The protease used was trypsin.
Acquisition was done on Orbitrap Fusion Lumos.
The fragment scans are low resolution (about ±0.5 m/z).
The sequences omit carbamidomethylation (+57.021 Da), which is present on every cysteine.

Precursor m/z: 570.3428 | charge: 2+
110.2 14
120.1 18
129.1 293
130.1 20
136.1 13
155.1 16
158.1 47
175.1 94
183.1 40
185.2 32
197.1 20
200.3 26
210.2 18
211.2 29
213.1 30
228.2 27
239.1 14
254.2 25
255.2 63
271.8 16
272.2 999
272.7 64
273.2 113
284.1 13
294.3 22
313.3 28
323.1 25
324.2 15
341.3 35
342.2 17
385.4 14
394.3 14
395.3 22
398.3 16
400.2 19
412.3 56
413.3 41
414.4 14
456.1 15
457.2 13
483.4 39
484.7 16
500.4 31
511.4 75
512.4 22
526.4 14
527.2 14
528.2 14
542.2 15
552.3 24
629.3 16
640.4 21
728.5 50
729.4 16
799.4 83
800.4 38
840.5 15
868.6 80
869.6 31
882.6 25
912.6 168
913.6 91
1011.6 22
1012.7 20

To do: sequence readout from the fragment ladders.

Precursor m/z 570.3428, charge 2+, neutral mass 1138.671 Da.

We read the y series from the C-terminus, starting from water plus a proton (19.018):
y1 175.1: +156.1 = R
y2 272.2: +97.1 = P
y4 500.4: +228.2 = a gap that fits D + L/I, or E + V, or M + P, or N + N (order open)
y6 728.5: +228.1 = a gap that fits D + L/I, or E + V, or M + P, or N + N (order open)
y7 799.4: +70.9 = A
y8 912.6: +113.2 = L/I
y9 1011.6: +99.0 = V
From the final y ion to the whole peptide (MH+): 128.1 = K/Q

b series | from N-terminus | start H+ (1.007):
b2 228.2: +227.2 = a gap that fits A + R, or K/Q + V, or L/I + N (order open)
b3 341.3: +113.1 = L/I
b4 412.3: +71.0 = A
b5 511.4: +99.1 = V
b6 640.4: +129.0 = E
b8 868.6: +228.2 = a gap that fits D + L/I, or E + V, or M + P, or N + N (order open)
Whole peptide (MH+, less water) minus the last b ion: 253.1 = a gap that fits P + R (order open)

These steps get as far as (K/Q)VLAVE[228.2]PR, leaving the gaps open. Read L as L or I.

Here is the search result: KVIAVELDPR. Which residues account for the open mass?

228.2 = LD (calculated 228.111)
The whole peptide comes to 1138.671 Da, against 1138.671 measured.

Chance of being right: 99%
Fragment ions:
175.1,y1
272.2,y2
500.4,y4
728.5,y6
799.4,y7
912.6,y8
1011.6,y9
228.2,b2
341.3,b3
412.3,b4
511.4,b5
640.4,b6
868.6,b8
158.1,y1-NH3
254.2,y2-H2O
255.2,y2-NH3
211.2,b2-NH3
395.3,b4-NH3
200.3,a2
313.3,a3
512.4,b5 iso1
729.4,y6 iso1
800.4,y7 iso1
869.6,b8 iso1
913.6,y8 iso1